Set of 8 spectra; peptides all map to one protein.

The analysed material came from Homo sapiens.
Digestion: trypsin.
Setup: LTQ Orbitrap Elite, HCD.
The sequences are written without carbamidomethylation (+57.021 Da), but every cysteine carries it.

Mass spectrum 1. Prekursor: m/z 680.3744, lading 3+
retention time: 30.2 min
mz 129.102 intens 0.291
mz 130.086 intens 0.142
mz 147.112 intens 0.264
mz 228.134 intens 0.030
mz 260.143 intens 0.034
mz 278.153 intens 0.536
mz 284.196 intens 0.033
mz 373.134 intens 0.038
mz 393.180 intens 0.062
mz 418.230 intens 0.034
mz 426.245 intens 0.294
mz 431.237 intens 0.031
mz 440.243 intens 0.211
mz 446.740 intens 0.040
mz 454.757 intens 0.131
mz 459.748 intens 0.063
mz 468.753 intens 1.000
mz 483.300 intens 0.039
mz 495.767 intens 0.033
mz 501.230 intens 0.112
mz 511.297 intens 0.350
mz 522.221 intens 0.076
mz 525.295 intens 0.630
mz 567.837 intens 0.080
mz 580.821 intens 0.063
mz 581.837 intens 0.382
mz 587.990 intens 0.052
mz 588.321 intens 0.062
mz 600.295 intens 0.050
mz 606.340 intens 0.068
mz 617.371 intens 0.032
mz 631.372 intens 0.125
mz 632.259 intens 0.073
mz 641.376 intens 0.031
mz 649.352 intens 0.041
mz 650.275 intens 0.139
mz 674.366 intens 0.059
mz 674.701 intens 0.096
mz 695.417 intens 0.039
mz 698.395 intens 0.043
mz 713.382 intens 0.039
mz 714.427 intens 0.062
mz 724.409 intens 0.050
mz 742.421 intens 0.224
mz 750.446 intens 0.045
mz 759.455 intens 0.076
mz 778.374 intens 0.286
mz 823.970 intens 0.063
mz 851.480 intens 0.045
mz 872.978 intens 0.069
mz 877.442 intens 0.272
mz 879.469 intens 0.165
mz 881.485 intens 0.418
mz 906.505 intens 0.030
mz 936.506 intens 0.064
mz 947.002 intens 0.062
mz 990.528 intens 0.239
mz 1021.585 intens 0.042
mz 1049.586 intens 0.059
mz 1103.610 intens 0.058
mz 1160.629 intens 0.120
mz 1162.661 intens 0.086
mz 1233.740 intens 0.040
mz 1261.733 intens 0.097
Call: GGIVRTGTHGLLVKQEDMK (firm)
Fragment ions: 129.102 is y1-18, 130.086 is y1-17, 147.112 is y1, 228.134 is b3, 260.143 is y2-18, 278.153 is y2, 284.196 is internal-GLL, 373.134 is internal-QED, 393.180 is y3, 431.237 is b9-18^2, 440.243 is b9^2, 459.748 is b10-18^2, 468.753 is b10^2, 483.300 is b5, 495.767 is y8^2, 501.230 is internal-KQED, 522.221 is y4, 525.295 is b11^2, 580.821 is y10^2, 581.837 is b12^2, 631.372 is b13^2, 641.376 is b7, 649.352 is y11^2, 650.275 is y5, 674.366 is prec-18^3, 674.701 is prec-17^3, 695.417 is b14^2, 714.427 is a8, 724.409 is b8-18, 742.421 is b8, 750.446 is b15-18^2, 759.455 is b15^2, 778.374 is y6, 823.970 is b16^2, 851.480 is a9, 872.978 is b17-17^2, 877.442 is y7, 879.469 is b9, 881.485 is b17^2, 906.505 is y16^2, 936.506 is b10, 947.002 is b18^2, 990.528 is y8, 1021.585 is a11, 1049.586 is b11, 1103.610 is y9, 1160.629 is y10, 1162.661 is b12, 1233.740 is a13, 1261.733 is b13

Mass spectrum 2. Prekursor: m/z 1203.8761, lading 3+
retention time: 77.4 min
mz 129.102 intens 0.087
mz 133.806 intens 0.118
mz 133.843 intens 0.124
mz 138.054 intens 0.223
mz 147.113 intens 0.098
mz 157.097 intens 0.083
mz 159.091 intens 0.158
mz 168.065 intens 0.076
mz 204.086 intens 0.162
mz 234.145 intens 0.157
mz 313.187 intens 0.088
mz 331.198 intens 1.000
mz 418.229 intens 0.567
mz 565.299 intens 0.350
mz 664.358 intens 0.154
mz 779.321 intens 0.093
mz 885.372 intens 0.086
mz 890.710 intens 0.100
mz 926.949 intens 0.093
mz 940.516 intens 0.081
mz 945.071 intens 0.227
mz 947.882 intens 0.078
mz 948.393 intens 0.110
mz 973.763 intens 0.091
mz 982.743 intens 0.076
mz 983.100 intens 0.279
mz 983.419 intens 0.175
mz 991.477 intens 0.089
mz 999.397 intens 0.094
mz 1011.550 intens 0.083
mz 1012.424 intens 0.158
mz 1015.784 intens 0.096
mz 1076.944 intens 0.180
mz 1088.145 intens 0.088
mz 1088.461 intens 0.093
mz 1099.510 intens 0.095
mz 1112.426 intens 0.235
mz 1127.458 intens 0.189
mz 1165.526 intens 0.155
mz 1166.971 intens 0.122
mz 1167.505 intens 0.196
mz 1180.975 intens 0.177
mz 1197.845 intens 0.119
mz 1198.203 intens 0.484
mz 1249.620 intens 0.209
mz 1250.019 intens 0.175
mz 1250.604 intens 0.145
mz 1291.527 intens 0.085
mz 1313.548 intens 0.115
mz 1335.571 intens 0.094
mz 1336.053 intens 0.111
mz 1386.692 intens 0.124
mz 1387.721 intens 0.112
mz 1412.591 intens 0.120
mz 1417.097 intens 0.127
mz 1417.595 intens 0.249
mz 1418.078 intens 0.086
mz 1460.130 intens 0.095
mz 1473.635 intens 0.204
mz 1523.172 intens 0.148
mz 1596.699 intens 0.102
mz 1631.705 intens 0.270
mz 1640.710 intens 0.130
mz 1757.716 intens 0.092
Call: DRSPCYGYQWVSEEHEEAHHTAYLVFSPSK (firm)
Fragment ions: 129.102 is y1-18, 147.113 is y1, 157.097 is y3-18^2, 159.091 is Imm-W, 234.145 is y2, 313.187 is y3-18, 331.198 is y3, 418.229 is y4, 565.299 is y5, 664.358 is y6, 779.321 is b6, 926.949 is y16^2, 940.516 is y8, 947.882 is b15^2, 991.477 is y17^2, 999.397 is b8, 1011.550 is y9, 1012.424 is b16^2, 1076.944 is b17^2, 1099.510 is y19^2, 1127.458 is b9, 1165.526 is y29^3, 1180.975 is b19^2, 1198.203 is prec-17^3, 1291.527 is b21-17^2, 1313.548 is b10, 1335.571 is b22^2, 1386.692 is y12, 1412.591 is b11, 1417.097 is b23^2, 1417.595 is b23^2 M+1, 1473.635 is b24^2, 1523.172 is b25^2, 1596.699 is b26^2, 1631.705 is b27-17^2, 1757.716 is b14

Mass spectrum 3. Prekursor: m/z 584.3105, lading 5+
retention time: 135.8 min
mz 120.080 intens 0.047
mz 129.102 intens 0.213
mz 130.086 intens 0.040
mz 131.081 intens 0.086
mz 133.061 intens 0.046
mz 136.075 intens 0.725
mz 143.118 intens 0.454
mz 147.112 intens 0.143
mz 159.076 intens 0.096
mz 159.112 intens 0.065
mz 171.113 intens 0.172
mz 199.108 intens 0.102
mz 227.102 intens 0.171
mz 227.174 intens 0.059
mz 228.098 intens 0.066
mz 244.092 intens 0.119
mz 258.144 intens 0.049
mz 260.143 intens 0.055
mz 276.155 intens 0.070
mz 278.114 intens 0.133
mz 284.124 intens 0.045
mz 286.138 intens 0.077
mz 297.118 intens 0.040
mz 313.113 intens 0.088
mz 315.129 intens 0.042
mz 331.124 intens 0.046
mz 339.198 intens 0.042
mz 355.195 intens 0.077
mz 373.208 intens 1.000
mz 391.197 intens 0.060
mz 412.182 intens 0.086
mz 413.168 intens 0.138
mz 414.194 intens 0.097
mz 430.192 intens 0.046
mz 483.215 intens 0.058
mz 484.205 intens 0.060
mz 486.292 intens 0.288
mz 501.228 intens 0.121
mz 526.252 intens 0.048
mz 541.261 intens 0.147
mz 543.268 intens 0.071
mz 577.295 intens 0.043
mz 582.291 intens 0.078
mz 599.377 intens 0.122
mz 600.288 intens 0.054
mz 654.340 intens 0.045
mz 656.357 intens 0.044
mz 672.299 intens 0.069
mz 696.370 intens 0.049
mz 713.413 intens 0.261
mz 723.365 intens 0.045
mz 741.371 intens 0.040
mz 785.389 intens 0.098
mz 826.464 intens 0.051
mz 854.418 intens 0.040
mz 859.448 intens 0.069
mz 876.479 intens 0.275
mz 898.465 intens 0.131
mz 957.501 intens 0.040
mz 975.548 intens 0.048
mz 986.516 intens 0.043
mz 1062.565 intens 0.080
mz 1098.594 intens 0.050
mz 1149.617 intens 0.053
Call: AVDQSVLLMKPDAELSASSVYNLLPEK (firm)
Fragment ions: 129.102 is y1-18, 130.086 is y1-17, 131.081 is internal-SA-28, 136.075 is Imm-Y, 143.118 is a2, 147.112 is y1, 159.076 is internal-SA, 171.113 is b2, 199.108 is internal-PE-28, 227.102 is internal-PE, 227.174 is internal-LL, 244.092 is internal-DQ, 258.144 is a3, 260.143 is internal-MK, 276.155 is y2, 278.114 is internal-YN, 284.124 is internal-PDA, 286.138 is b3, 313.113 is internal-DQS-18, 331.124 is internal-DQS, 355.195 is y3-18, 373.208 is y3, 391.197 is internal-YNL, 413.168 is internal-PDAE, 414.194 is b4, 430.192 is internal-VDQS, 483.215 is b5-18, 484.205 is b5-17, 486.292 is y4, 501.228 is b5, 526.252 is internal-PDAEL, 582.291 is b6-18, 599.377 is y5, 600.288 is b6, 654.340 is y12^2, 713.413 is y6, 826.464 is b8, 859.448 is y7-17, 876.479 is y7, 957.501 is b9, 975.548 is y8, 1062.565 is y9, 1149.617 is y10

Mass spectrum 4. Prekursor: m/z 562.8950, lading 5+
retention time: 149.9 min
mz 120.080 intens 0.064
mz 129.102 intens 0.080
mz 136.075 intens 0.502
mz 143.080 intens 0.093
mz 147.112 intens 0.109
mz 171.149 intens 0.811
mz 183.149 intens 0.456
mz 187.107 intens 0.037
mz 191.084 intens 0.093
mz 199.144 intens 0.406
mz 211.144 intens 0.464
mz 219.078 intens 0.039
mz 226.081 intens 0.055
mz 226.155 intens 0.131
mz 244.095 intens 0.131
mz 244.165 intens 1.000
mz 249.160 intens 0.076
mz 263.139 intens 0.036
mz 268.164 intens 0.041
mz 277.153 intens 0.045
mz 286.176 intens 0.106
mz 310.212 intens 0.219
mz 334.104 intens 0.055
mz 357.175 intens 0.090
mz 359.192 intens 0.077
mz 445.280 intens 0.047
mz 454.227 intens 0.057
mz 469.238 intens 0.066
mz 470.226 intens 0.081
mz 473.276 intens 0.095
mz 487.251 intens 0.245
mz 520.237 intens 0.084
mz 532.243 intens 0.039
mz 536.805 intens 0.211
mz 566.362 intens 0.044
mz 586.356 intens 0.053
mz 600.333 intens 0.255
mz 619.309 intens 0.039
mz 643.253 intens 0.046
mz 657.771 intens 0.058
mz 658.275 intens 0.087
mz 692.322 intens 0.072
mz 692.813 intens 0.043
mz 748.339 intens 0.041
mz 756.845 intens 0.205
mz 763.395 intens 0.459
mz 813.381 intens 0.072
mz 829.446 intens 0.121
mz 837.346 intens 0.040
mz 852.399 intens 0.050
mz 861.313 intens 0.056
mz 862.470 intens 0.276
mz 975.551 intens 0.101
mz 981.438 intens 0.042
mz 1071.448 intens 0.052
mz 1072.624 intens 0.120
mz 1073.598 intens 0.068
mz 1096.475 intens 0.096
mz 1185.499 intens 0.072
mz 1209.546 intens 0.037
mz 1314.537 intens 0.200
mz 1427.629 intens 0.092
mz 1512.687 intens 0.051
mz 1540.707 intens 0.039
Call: VVSMDENFHPLNELIPLVYIQDPK (firm)
Fragment ions: 120.080 is Imm-F, 129.102 is y1-18, 136.075 is Imm-Y, 147.112 is y1, 171.149 is a2, 183.149 is internal-PL-28, 187.107 is internal-VS, 191.084 is internal-SM-28, 199.144 is b2, 211.144 is internal-PL, 219.078 is internal-SM, 226.081 is internal-EN-18, 226.155 is y2-18, 244.095 is internal-EN, 244.165 is y2, 249.160 is internal-YI-28, 263.139 is internal-VY, 268.164 is b3-18, 277.153 is internal-YI, 286.176 is b3, 310.212 is internal-PLV, 334.104 is internal-SMD, 357.175 is internal-LNE, 359.192 is y3, 454.227 is internal-PLNE, 469.238 is y4-18, 470.226 is y4-17, 473.276 is internal-PLVY, 487.251 is y4, 520.237 is internal-YIQD, 532.243 is b5, 536.805 is y9^2, 586.356 is internal-PLVYI, 600.333 is y5, 692.322 is b12^2, 748.339 is b13-17^2, 756.845 is b13^2, 763.395 is y6, 813.381 is b14^2, 862.470 is y7, 975.551 is y8, 1512.687 is b13

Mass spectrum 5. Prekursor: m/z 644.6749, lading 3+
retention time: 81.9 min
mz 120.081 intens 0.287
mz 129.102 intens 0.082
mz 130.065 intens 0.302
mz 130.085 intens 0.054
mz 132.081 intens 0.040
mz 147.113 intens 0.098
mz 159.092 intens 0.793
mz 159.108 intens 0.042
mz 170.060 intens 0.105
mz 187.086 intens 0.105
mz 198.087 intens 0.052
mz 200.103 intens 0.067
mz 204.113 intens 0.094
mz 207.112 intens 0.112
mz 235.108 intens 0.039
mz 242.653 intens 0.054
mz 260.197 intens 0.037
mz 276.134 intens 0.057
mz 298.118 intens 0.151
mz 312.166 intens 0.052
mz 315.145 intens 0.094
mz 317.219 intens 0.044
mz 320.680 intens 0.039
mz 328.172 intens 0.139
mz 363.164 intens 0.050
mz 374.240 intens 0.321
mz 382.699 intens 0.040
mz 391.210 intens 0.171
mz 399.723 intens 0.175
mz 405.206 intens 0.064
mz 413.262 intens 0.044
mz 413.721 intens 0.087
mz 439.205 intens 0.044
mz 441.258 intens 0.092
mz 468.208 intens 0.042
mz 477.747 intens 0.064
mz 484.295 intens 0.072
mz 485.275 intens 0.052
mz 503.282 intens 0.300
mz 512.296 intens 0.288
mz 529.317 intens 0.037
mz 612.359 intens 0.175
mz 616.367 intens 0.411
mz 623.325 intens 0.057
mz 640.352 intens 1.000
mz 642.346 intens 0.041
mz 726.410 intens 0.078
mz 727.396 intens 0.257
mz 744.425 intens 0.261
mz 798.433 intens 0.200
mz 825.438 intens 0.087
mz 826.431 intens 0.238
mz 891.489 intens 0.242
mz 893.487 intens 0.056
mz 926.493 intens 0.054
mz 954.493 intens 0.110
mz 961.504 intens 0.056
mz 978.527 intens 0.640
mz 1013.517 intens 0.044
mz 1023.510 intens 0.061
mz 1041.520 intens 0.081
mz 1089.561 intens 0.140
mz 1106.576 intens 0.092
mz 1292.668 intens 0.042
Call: GNRIAQWQSFQLEGGLK (firm)
Fragment ions: 120.081 is Imm-F, 129.102 is y1-18, 130.085 is y1-17, 147.113 is y1, 159.092 is Imm-W, 200.103 is internal-AQ, 207.112 is internal-SF-28, 235.108 is internal-SF, 260.197 is y2, 276.134 is internal-FQ, 312.166 is b6-17^2, 315.145 is internal-QW, 317.219 is y3, 320.680 is b6^2, 328.172 is b3, 363.164 is internal-QSF, 374.240 is y4, 405.206 is b7-17^2, 413.262 is a4, 413.721 is b7^2, 441.258 is b4, 477.747 is b8^2, 484.295 is a5, 485.275 is y5-18, 503.282 is y5, 512.296 is b5, 612.359 is a6, 616.367 is y6, 623.325 is b6-17, 640.352 is b6, 726.410 is y7-18, 727.396 is y7-17, 744.425 is y7, 798.433 is a7, 826.431 is b7, 891.489 is y8, 926.493 is a8, 954.493 is b8, 961.504 is y9-17, 978.527 is y9, 1023.510 is b9-18, 1041.520 is b9, 1089.561 is y10-17, 1106.576 is y10, 1292.668 is y11

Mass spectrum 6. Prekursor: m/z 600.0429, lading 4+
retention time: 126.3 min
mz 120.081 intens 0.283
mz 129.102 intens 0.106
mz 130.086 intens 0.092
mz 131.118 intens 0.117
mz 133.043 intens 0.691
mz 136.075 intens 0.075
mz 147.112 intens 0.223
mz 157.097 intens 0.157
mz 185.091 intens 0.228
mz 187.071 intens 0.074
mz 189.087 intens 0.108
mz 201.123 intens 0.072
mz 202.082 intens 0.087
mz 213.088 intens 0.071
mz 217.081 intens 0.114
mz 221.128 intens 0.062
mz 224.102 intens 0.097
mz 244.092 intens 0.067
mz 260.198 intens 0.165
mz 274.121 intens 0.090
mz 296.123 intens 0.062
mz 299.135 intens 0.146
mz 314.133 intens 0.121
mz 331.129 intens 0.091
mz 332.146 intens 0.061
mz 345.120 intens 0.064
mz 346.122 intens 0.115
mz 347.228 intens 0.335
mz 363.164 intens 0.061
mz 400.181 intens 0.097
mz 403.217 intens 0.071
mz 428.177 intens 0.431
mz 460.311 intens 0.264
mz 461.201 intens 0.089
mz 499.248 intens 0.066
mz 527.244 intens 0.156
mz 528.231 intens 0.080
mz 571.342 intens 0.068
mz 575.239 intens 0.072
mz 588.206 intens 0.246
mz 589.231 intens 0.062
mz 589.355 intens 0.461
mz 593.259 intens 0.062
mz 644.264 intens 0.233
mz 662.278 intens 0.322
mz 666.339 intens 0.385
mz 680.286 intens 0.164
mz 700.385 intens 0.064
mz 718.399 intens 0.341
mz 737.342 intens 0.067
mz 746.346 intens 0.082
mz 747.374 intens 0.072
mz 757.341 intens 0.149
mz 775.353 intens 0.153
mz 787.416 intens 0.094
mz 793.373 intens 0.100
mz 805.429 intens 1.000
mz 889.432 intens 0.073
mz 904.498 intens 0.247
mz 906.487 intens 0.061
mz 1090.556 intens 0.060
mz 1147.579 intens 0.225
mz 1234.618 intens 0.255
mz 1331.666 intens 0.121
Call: ETTFNSLLCPSGGEVSEELSLK (firm)
Fragment ions: 120.081 is Imm-F, 129.102 is y1-18, 130.086 is y1-17, 133.043 is Imm-C(cam), 147.112 is y1, 157.097 is internal-PS-28, 185.091 is internal-PS, 187.071 is internal-GE, 189.087 is internal-SE-28, 201.123 is internal-SL, 202.082 is internal-NS, 213.088 is b2-18, 217.081 is internal-SE, 244.092 is internal-GGE, 260.198 is y2, 274.121 is internal-LC, 299.135 is internal-PSGG, 314.133 is b3-18, 332.146 is b3, 345.120 is internal-CPS, 346.122 is internal-SEE, 347.228 is y3, 363.164 is internal-TFN, 403.217 is y7^2, 428.177 is internal-PSGGE, 460.311 is y4, 461.201 is b4-18, 527.244 is internal-PSGGEV, 571.342 is y5-18, 575.239 is b5-18, 589.355 is y5, 593.259 is b5, 662.278 is b6-18, 666.339 is y13^2, 680.286 is b6, 700.385 is y6-18, 718.399 is y6, 737.342 is y14-18^2, 746.346 is y14^2, 775.353 is b7-18, 787.416 is y7-18, 793.373 is b7, 805.429 is y7, 889.432 is b8-17, 904.498 is y8, 1090.556 is y10, 1147.579 is y11, 1234.618 is y12, 1331.666 is y13

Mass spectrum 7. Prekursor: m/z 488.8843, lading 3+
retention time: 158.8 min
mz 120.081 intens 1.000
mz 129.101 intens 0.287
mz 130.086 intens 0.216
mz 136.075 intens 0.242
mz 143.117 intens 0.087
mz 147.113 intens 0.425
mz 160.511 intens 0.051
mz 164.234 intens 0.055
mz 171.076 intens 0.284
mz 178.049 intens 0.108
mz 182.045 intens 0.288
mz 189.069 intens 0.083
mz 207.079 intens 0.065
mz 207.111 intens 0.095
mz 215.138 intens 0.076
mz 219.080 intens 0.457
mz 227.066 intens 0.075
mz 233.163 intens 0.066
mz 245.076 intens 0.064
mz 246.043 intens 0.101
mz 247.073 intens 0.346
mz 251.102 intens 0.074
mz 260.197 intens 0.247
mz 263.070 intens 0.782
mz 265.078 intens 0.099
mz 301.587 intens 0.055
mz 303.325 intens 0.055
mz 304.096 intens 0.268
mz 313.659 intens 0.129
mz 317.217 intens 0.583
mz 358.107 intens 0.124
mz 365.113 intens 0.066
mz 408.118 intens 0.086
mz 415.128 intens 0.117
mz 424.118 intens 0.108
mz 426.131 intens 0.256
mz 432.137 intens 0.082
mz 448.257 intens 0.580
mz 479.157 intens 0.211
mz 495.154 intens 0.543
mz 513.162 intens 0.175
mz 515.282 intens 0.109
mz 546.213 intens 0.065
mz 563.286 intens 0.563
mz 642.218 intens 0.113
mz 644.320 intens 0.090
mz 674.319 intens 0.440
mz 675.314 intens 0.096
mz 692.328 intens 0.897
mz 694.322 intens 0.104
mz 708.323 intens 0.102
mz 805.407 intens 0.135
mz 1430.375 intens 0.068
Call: DM(+15.99)YSFLEDMGLK (firm)
Fragment ions: 120.081 is Imm-F, 129.101 is y1-18, 130.086 is y1-17, 136.075 is Imm-Y, 147.113 is y1, 189.069 is internal-MG, 219.080 is internal-DM-28, 227.066 is internal-ED-18, 245.076 is internal-ED, 247.073 is internal-DM, 251.102 is internal-YS, 260.197 is y2, 263.070 is b2, 304.096 is internal-DMG, 317.217 is y3, 408.118 is b3-18, 426.131 is b3, 448.257 is y4, 495.154 is b4-18, 513.162 is b4, 563.286 is y5, 642.218 is b5-18, 674.319 is y6-18, 675.314 is y11^2, 692.328 is y6, 805.407 is y7

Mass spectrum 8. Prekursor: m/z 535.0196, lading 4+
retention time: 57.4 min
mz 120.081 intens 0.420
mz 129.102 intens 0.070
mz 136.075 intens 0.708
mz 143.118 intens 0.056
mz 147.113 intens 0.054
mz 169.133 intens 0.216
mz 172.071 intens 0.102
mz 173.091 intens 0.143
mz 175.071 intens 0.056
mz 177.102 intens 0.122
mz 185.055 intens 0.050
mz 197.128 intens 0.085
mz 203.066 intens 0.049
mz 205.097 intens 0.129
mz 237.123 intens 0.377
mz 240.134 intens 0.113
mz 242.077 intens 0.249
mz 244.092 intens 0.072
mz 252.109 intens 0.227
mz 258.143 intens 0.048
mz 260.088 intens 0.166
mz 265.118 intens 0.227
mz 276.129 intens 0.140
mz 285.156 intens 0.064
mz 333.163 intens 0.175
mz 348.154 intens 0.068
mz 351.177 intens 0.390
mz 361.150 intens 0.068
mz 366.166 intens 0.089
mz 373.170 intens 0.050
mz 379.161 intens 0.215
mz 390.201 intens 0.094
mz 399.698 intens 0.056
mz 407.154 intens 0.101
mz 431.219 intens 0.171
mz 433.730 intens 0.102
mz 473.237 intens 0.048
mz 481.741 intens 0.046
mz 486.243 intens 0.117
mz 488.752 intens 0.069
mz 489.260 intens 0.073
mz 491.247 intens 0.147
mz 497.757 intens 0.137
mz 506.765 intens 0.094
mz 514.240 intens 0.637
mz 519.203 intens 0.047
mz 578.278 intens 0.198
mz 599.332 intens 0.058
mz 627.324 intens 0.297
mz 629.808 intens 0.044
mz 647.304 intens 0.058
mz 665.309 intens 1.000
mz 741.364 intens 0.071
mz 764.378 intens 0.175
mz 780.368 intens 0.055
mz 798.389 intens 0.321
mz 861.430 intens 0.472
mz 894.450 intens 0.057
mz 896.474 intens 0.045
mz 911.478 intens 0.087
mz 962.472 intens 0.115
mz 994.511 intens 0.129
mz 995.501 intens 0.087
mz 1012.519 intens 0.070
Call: HNVYINGITYTPVSSTNEK (firm)
Fragment ions: 129.102 is y1-18, 136.075 is Imm-Y, 147.113 is y1, 169.133 is internal-PV-28, 172.071 is internal-NG, 175.071 is internal-SS, 197.128 is internal-PV, 237.123 is y4-18^2, 244.092 is internal-NE, 252.109 is b2, 258.143 is y2-18, 265.118 is internal-TY, 285.156 is internal-ING, 348.154 is internal-TYT-18, 351.177 is b3, 366.166 is internal-TYT, 373.170 is y3-17, 390.201 is y3, 399.698 is b7^2, 431.219 is y8^2, 473.237 is y4-18, 481.741 is y9^2, 486.243 is a4, 491.247 is y4, 497.757 is b9-18^2, 506.765 is b9^2, 514.240 is b4, 578.278 is y5, 599.332 is a5, 627.324 is b5, 629.808 is b11-18^2, 647.304 is y6-18, 665.309 is y6, 741.364 is b6, 764.378 is y7, 798.389 is b7, 861.430 is y8, 894.450 is b8-17, 911.478 is b8, 962.472 is y9, 994.511 is b9-18, 995.501 is b9-17, 1012.519 is b9

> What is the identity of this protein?
Alpha-2-macroglobulin (A2M, P01023).

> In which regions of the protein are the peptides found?
VVSMDENFHPLNELIPLVYIQDPK (148-171), GNRIAQWQSFQLEGGLK (172-188), DRSPCYGYQWVSEEHEEAHHTAYLVFSPSK (427-456), GGIVRTGTHGLLVKQEDMK (503-521), AVDQSVLLMKPDAELSASSVYNLLPEK (599-625), HNVYINGITYTPVSSTNEK (646-664), DMYSFLEDMGLK (665-676), ETTFNSLLCPSGGEVSEELSLK (913-934).

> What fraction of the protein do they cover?
12% of the protein: 170 of 1474 residues.